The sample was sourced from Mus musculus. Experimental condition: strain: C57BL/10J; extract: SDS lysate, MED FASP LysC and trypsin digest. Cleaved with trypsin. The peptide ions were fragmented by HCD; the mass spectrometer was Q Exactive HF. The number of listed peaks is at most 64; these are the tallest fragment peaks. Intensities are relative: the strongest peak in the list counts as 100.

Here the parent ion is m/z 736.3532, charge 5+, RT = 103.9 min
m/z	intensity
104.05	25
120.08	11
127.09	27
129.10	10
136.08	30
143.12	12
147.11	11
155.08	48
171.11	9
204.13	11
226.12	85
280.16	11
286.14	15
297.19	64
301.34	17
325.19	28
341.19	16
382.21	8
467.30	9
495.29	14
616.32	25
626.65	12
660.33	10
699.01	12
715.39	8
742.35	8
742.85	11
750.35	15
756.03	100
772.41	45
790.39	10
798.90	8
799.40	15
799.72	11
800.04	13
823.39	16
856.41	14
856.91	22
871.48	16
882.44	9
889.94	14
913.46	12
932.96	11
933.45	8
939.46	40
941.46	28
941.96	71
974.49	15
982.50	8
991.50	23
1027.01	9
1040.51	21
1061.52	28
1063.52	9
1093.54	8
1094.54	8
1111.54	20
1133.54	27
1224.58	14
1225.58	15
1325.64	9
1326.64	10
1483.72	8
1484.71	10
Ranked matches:
  GDRAGVLAGHDNRVSCLGVTDDGMAVATGSWDSFLK, 0.90
PTMs: none | Calculated mass: 3676.7362 Da | Precursor error: -1.8 ppm | Backbone bonds with an ion: 13 of 35 | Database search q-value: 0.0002 | Neutral mass: 3676.730 Da | Order taken from the database: G1-A4, G5-R13, V14-G18, T20-G23, S30-S33, F34-L35
Fragment matches: M immonium = 104.05; F immonium = 120.08; y1-H2O = 129.10; y1 = 147.11; y3++ = 204.13; b19+++ = 626.65; b13++ = 660.33; b23+++ = 756.03; b24+++ = 799.72; b25+++ = 823.39; b26+++ = 856.41; y7 = 882.44; b18++ = 889.94; y8 = 939.46; y9 = 1040.51; y32+++ = 1093.54; y10 = 1111.54; b23++ = 1133.54; b25-H2O++ = 1225.58
Likely co-fragmented peptide: GPAVGIDLGTTYSCVGVFQHGK/3 at m/z 736.04, with b2 = 155.08; b3 = 226.12; b4 = 325.19; y3 = 341.19; b5 = 382.21; b6 = 495.29; y5 = 616.32; y6 = 715.39; y7 = 772.41; y8 = 871.48; y9 = 974.49; y10 = 1061.52; y11 = 1224.58; y12 = 1325.64